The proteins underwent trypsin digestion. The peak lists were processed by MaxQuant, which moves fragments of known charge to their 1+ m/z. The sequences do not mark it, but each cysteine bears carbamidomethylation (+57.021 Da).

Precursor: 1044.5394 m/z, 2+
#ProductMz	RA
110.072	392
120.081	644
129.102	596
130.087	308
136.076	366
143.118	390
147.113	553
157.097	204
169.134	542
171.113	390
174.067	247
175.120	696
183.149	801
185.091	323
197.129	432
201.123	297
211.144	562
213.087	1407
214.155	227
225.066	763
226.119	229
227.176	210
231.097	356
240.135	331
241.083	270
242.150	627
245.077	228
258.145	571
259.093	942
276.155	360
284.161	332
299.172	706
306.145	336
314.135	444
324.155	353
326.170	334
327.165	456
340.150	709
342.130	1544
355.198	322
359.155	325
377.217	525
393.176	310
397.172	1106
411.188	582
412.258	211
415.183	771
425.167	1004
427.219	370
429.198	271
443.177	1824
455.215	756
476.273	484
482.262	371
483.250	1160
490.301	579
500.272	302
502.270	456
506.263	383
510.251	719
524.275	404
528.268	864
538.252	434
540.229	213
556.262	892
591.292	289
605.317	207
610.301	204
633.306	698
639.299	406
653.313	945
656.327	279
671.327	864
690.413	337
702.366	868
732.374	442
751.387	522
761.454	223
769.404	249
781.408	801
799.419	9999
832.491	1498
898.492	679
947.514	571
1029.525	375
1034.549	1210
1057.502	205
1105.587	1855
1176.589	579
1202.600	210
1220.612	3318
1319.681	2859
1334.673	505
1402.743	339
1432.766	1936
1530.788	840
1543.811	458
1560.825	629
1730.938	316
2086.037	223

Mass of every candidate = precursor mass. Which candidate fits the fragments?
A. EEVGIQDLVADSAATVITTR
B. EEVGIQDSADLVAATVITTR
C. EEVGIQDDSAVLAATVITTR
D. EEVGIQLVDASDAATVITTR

Best fit: D
A count of matched b and y ions gives 15 for A, 13 for B, 13 for C and 19 for D.

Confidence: very high
Assignments: 175.120 y1+, 231.097 a2+, 241.083 b2-H2O+, 259.093 b2+, 299.172 int GIQ, 340.150 b3-H2O+, 359.155 int DAAT, 377.217 y3+, 397.172 b4-H2O+, 412.258 int GIQL, 415.183 b4+, 490.301 y4+, 500.272 a5+, 528.268 b5+, 639.299 b6-NH3+, 656.327 b6+, 690.413 y6+, 761.454 y7+, 769.404 b7+, 832.491 y8+, 947.514 y9+, 1034.549 y10+, 1105.587 y11+, 1202.600 y12-H2O+, 1220.612 y12+, 1319.681 y13+, 1432.766 y14+, 1543.811 y15-NH3+, 1560.825 y15+, 1730.938 y17+